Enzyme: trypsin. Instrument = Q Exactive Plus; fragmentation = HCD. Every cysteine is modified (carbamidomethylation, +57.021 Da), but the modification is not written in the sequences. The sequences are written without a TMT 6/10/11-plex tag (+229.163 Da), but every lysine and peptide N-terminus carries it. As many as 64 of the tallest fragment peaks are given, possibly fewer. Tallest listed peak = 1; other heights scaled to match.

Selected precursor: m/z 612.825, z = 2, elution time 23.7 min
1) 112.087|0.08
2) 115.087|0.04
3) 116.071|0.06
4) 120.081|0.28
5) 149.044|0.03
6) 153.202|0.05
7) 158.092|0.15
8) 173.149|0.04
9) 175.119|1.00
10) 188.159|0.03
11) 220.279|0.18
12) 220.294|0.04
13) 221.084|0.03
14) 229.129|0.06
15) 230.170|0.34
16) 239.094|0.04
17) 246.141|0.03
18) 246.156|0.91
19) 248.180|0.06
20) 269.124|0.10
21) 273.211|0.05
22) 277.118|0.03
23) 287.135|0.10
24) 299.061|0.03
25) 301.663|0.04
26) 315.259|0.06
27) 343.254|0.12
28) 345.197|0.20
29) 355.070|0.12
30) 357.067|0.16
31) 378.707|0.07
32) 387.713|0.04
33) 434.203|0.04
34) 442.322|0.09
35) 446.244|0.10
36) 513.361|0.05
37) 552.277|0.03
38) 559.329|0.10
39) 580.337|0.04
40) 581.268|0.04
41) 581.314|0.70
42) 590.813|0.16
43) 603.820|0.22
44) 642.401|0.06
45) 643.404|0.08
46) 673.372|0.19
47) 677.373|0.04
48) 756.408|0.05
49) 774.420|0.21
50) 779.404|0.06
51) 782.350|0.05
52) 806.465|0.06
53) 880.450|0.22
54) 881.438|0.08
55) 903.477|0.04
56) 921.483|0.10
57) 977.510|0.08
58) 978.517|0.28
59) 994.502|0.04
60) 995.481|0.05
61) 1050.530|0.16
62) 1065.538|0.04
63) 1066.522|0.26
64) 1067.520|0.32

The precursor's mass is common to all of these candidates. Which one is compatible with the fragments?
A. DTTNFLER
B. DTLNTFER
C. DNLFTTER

Option B: DTLNTFER.

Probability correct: 0.99
Peaks accounted for: 112.087 = immonium R-NH3, 120.081 = immonium F, 158.092 = y1-NH3, 175.119 = y1, 230.170 = tag ion, 287.135 = y2-NH3, 345.197 = b1, 434.203 = y3-NH3, 446.244 = b2, 552.277 = y4, 559.329 = b3, 603.820 = precursor-H2O++, 673.372 = b4, 756.408 = b5-H2O, 774.420 = b5, 779.404 = y6, 880.450 = y7, 903.477 = b6-H2O, 921.483 = b6, 1050.530 = b7
Probably co-isolated: IVAEYGDAR (2+, m/z 611.84): 246.156 = y2, 442.322 = b2, 513.361 = b3, 581.268 = y5, 642.401 = b4, 977.510 = b7